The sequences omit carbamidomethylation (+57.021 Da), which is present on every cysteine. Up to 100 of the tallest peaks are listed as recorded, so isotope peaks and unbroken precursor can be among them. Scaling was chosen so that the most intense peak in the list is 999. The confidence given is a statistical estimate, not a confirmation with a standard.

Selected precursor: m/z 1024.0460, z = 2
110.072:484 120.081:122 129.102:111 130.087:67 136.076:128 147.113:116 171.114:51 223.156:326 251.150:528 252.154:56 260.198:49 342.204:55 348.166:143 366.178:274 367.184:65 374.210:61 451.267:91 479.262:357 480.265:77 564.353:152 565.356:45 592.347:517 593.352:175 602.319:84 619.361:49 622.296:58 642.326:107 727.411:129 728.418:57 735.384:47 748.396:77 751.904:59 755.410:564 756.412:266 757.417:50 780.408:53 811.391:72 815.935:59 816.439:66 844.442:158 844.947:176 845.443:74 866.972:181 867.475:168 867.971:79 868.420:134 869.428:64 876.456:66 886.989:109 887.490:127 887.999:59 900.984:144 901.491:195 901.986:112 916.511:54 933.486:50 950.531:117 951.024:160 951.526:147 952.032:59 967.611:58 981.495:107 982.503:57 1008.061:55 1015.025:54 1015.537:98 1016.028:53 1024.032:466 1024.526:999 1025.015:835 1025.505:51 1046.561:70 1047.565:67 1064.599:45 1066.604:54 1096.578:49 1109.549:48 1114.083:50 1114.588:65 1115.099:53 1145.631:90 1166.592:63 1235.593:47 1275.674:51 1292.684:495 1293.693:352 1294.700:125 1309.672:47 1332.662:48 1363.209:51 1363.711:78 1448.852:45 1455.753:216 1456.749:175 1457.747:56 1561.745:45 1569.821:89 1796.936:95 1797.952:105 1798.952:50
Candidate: HLDLLYPTILGHEGAGIVE, probability 0.99
Monoisotopic mass: 2046.0786 Da
Precursor error: -0.6 ppm
Bonds covered: 14 of 18
Protein: Alcohol dehydrogenase 6 (ADH6, P28332)
Organism: Homo sapiens
Neutral mass: 2046.077 Da
Ion assignments: 110.072 [imm(H)], 136.076 [imm(Y)], 171.114 [internal LG], 223.156 [a2], 251.150 [b2], 252.154 [b2 isotope], 342.204 [y3-18], 348.166 [b3-18], 366.178 [b3], 367.184 [b3 isotope], 374.210 [internal LYP], 451.267 [a4], 479.262 [b4], 480.265 [b4 isotope], 564.353 [a5], 565.356 [a5 isotope], 592.347 [b5], 593.352 [b5 isotope], 619.361 [internal PTILGH], 727.411 [a6], 728.418 [a6 isotope], 751.904 [b13^2+], 755.410 [b6], 756.412 [b6 isotope], 757.417 [b6 2nd isotope], 780.408 [b14^2+], 811.391 [y8], 815.935 [b15^2+], 816.439 [b15^2+ isotope], 844.442 [b16^2+], 844.947 [b16^2+ isotope], 845.443 [b16^2+ 2nd isotope], 868.420 [y9], 869.428 [y9 isotope], 900.984 [b17^2+], 901.491 [b17^2+ isotope], 901.986 [b17^2+ 2nd isotope], 950.531 [b18^2+], 981.495 [y10], 982.503 [y10 isotope], 1015.025 [prec-18^2+], 1015.537 [prec-17^2+], 1066.604 [b9], 1292.684 [y13], 1293.693 [y13 isotope], 1294.700 [y13 2nd isotope], 1455.753 [y14], 1456.749 [y14 isotope], 1457.747 [y14 2nd isotope], 1796.936 [y17], 1797.952 [y17 isotope], 1798.952 [y17 2nd isotope]

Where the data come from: In terms of species, the sample is from Homo sapiens. Sample details: method: Q Exactive, LC-MS/MS. Fragmentation was done with HCD.